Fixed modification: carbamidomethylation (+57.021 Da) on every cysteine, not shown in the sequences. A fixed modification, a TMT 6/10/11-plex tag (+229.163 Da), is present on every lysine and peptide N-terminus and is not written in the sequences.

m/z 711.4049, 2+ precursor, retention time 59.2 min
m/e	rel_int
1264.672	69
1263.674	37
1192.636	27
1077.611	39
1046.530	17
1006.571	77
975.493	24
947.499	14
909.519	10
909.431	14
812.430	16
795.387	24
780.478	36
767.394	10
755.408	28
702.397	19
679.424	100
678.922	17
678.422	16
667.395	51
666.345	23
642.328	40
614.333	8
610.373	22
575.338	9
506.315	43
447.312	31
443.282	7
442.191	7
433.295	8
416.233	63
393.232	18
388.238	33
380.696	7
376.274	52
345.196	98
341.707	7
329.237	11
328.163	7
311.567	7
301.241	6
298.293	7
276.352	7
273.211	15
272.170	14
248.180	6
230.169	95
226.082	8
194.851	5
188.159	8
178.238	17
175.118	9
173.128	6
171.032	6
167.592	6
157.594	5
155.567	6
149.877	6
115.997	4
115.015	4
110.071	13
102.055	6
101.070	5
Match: DAPELGYAK
Certainty: 0.99
Next best: none
PTMs: only the fixed ones
Chemical formula: C59[13C]8H106N12[15N]2O19
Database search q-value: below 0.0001
Protein match: NPL4 homolog, ubiquitin recognition factor (NPLOC4, A0ABI7ZIV0)
Residues: 475-483
Order taken from the database: none
Interpreted peaks: 102.055 (imm E); 230.169 (tag ion); 345.196 (b1); 376.274 (y1); 388.238 (a2); 416.233 (b2); 447.312 (y2); 610.373 (y3); 614.333 (a4); 642.328 (b4); 667.395 (y4); 702.397 (precursor-H2O^2); 755.408 (b5); 780.478 (y5); 812.430 (b6); 909.519 (y6); 947.499 (a7); 975.493 (b7); 1006.571 (y7); 1046.530 (b8); 1077.611 (y8)

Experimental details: Sample from Felis catus. The sample: material: kidney cortex. The proteins underwent trypsin digestion. The spectra were recorded on Orbitrap Fusion Lumos.